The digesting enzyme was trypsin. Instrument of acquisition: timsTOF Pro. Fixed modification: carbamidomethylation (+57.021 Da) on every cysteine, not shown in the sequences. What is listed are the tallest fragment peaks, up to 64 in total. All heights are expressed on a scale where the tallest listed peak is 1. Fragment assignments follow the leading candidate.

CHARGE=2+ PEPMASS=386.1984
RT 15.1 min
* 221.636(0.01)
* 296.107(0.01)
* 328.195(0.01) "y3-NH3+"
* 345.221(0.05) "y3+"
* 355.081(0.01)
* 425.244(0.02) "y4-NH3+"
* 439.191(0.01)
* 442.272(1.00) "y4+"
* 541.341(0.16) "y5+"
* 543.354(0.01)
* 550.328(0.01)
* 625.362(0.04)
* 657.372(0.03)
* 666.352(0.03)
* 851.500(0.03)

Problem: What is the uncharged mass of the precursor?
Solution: 770.382 Da, found by subtracting 1.00728 from the m/z and multiplying the difference by 2.

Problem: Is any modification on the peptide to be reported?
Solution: No.

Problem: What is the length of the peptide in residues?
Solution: Its length is 7 residues.

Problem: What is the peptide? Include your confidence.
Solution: DDVPGIR (99%)